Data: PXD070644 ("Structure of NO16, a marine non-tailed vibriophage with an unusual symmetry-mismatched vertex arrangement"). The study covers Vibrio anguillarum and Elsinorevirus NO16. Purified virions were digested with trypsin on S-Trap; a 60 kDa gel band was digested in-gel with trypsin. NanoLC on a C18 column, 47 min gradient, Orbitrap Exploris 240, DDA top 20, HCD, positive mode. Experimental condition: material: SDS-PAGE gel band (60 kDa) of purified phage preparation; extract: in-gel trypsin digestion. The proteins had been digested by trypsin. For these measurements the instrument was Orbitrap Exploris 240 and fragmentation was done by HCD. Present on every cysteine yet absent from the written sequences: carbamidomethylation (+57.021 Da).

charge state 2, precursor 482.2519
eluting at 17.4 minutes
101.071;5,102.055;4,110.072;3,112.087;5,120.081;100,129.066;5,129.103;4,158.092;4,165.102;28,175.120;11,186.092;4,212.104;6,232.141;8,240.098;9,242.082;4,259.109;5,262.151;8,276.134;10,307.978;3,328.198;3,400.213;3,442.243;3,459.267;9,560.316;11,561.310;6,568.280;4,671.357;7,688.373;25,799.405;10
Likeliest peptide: FQQTNLGR
Estimated confidence: 0.99
PTMs: none
Elemental formula: C41H66N14O13
Theoretical neutral mass: 962.4934 Da
Precursor mass error: -4.3 ppm
Explained intensity: 68%
Cleavages seen: 5 of 7
Observed mass: 962.489 Da
Residues the ladder does not order: F1-Q2, N5-L6
Ions assigned: [(101.071, "Imm-Q"), (112.087, "Imm-R-NH3"), (120.081, "Imm-F"), (158.092, "y1-NH3"), (175.120, "y1"), (232.141, "y2"), (259.109, "b2-NH3"), (276.134, "b2"), (328.198, "y3-NH3"), (442.243, "y4-NH3"), (459.267, "y4"), (560.316, "y5"), (688.373, "y6"), (799.405, "y7-NH3")]